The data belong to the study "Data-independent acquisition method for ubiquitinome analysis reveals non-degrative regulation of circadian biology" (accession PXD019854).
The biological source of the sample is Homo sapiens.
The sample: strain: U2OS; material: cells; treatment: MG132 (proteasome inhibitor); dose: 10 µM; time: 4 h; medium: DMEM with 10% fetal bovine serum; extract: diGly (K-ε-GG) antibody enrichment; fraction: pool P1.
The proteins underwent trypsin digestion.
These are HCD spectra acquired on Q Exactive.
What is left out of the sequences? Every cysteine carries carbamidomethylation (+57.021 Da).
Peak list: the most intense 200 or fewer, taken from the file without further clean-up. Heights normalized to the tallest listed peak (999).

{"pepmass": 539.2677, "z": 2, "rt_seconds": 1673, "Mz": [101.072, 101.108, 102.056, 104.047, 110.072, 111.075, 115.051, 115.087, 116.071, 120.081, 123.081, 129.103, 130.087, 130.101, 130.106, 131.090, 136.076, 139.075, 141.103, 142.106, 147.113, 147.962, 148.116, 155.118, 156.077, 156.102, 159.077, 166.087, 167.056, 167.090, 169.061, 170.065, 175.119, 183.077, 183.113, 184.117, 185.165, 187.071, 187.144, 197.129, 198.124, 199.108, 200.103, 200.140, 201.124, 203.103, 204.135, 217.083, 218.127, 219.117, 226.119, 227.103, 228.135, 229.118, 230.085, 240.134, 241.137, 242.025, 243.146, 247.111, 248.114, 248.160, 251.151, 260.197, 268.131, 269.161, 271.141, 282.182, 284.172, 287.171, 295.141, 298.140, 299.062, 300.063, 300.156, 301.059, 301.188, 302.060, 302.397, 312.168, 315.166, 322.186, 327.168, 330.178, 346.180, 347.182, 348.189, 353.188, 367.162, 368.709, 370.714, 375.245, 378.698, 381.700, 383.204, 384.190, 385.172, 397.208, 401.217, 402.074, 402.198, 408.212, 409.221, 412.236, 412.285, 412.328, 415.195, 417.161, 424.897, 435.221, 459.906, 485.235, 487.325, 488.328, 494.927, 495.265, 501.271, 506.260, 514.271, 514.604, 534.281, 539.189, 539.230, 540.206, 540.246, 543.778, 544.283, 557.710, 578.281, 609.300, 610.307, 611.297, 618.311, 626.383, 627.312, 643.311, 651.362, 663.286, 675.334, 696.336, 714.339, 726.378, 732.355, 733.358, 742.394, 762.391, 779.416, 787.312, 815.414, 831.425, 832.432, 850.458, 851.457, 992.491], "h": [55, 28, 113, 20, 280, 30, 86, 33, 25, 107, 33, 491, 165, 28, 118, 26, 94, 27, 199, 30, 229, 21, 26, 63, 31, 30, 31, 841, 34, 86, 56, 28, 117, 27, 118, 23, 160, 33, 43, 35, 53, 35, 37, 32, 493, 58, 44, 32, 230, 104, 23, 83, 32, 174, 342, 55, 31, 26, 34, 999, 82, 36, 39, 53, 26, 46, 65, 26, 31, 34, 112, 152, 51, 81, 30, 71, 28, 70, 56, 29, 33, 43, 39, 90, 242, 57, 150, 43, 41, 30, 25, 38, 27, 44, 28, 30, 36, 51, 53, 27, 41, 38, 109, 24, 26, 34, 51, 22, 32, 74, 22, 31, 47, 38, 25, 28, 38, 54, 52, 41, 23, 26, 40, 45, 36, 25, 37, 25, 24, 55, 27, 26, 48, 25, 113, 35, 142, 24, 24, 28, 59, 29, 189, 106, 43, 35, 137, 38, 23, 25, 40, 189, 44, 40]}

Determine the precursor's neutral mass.
Taking the proton mass 1.00728 off the m/z and then multiplying by 2 gives 1076.521 Da.

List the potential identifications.
VM[Oxidation]VPEASK[GG]S (0.99)

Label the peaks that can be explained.
E immonium 102.06
b2-CH4SO 183.11
b2-CH4SO isotope 184.12
a2 219.12
b2 247.11
b2 isotope 248.11
b3-CH4SO 282.18
y2-H2O 330.18
b3 346.18
b3 isotope 347.18
y2 348.19
y3 435.22
y4 506.26
b6 643.31
y6-H2O 714.34
y6 732.36
y6 isotope 733.36
y7 831.43

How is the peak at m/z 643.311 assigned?
You are looking at b6 at m/z 643.311, which corresponds to the first 6 residues (VMVPEA), charge 1+.

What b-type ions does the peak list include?
b2, b3 and b6.

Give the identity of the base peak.
m/z 247.111 is labelled b2, which refers to the first 2 residues (VM), charge 1+.